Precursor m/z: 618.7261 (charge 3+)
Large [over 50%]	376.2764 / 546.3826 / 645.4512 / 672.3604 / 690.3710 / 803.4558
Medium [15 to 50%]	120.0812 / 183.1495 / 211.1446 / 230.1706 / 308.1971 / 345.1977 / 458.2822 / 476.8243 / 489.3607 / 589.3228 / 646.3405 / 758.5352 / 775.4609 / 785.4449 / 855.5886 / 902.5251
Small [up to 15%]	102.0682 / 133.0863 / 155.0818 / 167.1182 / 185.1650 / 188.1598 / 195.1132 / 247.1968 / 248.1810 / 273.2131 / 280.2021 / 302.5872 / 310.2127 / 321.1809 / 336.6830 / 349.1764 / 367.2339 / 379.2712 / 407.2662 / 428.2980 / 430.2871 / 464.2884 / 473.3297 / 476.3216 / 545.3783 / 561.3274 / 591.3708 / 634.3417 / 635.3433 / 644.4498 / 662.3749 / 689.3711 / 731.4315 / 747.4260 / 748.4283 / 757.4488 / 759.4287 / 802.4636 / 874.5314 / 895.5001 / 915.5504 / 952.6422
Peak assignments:
y1	376.2764
y2	489.3607
y3	546.3826
y4	645.4512
y5	758.5352
y6	855.5886
y6^2+	428.2980
y7	952.6422
y7^2+	476.8243
b1	345.1977
b2	458.2822
b3	589.3228
b4	690.3710
b5	803.4558
b6	902.5251
b4-18	672.3604
b5-18	785.4449
a2	430.2871
a3	561.3274
a4	662.3749
a5	775.4609
a6	874.5314
int PP-28	167.1182
int PL-28	183.1495
int PP	195.1132
int PL	211.1446
int PPL	308.1971
int LVP	310.2127
int PLVG	367.2339
int LVPP	407.2662
int PPLVG	464.2884
intact tag	230.1706
Call: (+229.16)-DLMTLVPPLVGLK(+229.16) (high)
Mods: a TMT 6/10/11-plex tag on the N-terminus and a TMT 6/10/11-plex tag on K13; Precursor mass error: +5.3 ppm; Share of listed intensity explained: 82%; From protein: Solute carrier family 41 member 3 (Slc41a3, Q921R8); Residues: 101-113; Neutral mass: 1853.156 Da

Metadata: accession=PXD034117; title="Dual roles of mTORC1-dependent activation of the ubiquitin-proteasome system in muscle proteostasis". The sample analysed here came from Mus musculus. Recorded for this sample: material: skeletal muscle. Proteolysis: trypsin. The peptides were measured on Q Exactive HF.